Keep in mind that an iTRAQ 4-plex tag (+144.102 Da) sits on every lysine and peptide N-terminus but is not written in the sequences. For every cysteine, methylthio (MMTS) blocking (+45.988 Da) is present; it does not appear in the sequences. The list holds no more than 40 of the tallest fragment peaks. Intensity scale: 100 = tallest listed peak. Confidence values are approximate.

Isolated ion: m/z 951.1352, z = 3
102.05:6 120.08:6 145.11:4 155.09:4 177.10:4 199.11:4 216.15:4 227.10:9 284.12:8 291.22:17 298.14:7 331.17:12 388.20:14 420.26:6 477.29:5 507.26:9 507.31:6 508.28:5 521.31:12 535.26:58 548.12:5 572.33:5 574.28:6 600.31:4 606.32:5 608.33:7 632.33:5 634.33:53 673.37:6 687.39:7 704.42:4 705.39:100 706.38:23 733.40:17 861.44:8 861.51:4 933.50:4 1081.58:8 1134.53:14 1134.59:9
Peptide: ADGFVVQTGDPEGPAEGFIDPSTEK
Confidence: 99%
Lower-ranked matches: none
Formula: C120[13C]6H191N29[15N]2O44; Calculated monoisotopic mass: 2850.3803 Da; Intensity explained: 79%; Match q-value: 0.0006; Protein: peptidylprolyl isomerase (COLO4_28942, A0A1R3HHB0); Residues: 248-272; Protein's organism: Corchorus olitorius
Assigned peaks:
102.05 6 imm. E
120.08 6 imm. F
145.11 4 cleaved tag
155.09 4 int GP
177.10 4 none
199.11 4 int PE-CO
216.15 4 b(1)
227.10 9 int PE
284.12 8 int PEG
291.22 17 y(1)
298.14 7 int PAE
331.17 12 b(2)
388.20 14 b(3)
420.26 6 y(2)
477.29 5 none
507.26 9 a(4)
507.31 6 none
508.28 5 none
521.31 12 y(3)
535.26 58 b(4)
548.12 5 none
572.33 5 none
574.28 6 none
600.31 4 none
606.32 5 none
608.33 7 y(4)
632.33 5 none
634.33 53 b(5)
673.37 6 none
687.39 7 y(5)-H2O
704.42 4 none
705.39 100 y(5)
706.38 23 none
733.40 17 b(6)
861.44 8 b(7)
861.51 4 none
933.50 4 y(7)
1081.58 8 none
1134.53 14 b(10)
1134.59 9 none

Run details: The sample analysed here came from Corchorus olitorius. Experimental condition: run type: fraction series; material: seedling extracellular matrix; extract: CaCl2-extracted cell wall proteins; itraq mix: uninfected control (114), Macrophomina phaseolina infected 24 h (115), 48 h (116), 96 h (117); fraction: SCX fraction 5. Proteins were digested with trypsin. MS used: TripleTOF 6600.